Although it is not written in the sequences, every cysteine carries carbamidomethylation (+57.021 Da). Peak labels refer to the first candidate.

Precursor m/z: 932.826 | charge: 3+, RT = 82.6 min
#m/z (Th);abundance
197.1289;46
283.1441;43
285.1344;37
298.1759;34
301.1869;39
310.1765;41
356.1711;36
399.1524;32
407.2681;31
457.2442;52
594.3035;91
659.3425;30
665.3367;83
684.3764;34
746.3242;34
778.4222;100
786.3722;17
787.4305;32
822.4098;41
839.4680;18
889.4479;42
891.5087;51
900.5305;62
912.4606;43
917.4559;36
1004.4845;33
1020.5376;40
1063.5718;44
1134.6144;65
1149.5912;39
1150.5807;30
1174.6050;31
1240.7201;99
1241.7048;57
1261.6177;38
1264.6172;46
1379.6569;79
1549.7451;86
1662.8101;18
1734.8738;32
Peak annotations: y2 (310.1765), y3 (457.2442), y4 (594.3035), y5 (665.3367), y6 (778.4222), y7 (891.5087), y8 (1020.5376), y9 (1149.5912), y10 (1264.6172), y11 (1379.6569), y13 (1549.7451), y14 (1662.8101), b7 (787.4305), b8 (900.5305), b9 (1063.5718), b10 (1134.6144), b12-CH4SO (1240.7201), internal PV (197.1289), internal HF (285.1344), internal PVT (298.1759), internal AHF (356.1711), internal PVTTM(ox)L (659.3425)
First choice: KLPVTTM(ox)LYALGLDDEEILAHFYK
Chance of being right: 99%
PTMs: oxidation on M7
Theoretical neutral mass: 2795.4456 Da
Backbone bonds with an ion: 15 of 23
Protein match: DNA-directed RNA polymerase subunit beta (rpoB, A0A1I7NCW8)
Position in protein: 210-233
Observed mass: 2795.456 Da
Stretches of unproven order: K1-M7, G12-L13, Y23-K24

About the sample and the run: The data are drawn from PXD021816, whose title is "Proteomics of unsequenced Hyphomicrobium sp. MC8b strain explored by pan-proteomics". The specimen is from Hyphomicrobium sp. MC8b. Enzyme: trypsin. The measurements were made on Q Exactive HF.